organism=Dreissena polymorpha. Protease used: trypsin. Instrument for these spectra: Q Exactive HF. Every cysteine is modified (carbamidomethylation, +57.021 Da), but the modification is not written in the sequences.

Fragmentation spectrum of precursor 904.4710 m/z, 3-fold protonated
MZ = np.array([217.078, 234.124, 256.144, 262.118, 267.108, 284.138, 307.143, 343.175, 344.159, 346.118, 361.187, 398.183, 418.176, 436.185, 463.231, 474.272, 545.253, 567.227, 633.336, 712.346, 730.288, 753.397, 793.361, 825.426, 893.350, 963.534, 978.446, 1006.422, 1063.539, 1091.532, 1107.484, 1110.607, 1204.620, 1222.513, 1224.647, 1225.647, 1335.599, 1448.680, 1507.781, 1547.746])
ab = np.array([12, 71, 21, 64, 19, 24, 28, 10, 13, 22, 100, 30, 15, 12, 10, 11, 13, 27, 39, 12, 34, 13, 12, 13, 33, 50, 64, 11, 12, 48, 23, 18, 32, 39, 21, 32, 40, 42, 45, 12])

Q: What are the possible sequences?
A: HEPVGICGQIIPWNFPINMFTLK (confidence 99%)

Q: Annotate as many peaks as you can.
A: 978.45 -> b_9, 963.53 -> y_8, 1091.53 -> b_10, 1507.78 -> y_12, 633.34 -> b_6, 1204.62 -> b_11, 398.18 -> int PWN, 346.12 -> int CGQ, 1224.65 -> y_10, 267.11 -> b_2, 1110.61 -> y_9, 545.25 -> int PWNF, 753.40 -> y_6, 1063.54 -> a_10, 793.36 -> b_7, 463.23 -> b_4
Likely interfering peptide: NFVLLDTLYYMECK, charge 2, m/z 904.93; its peaks: 262.12 -> b_2, 307.14 -> y_2, 361.19 -> b_3, 436.19 -> y_3, 474.27 -> b_4, 567.23 -> y_4, 730.29 -> y_5, 893.35 -> y_6, 1107.48 -> y_8, 1222.51 -> y_9, 1335.60 -> y_10, 1448.68 -> y_11, 1547.75 -> y_12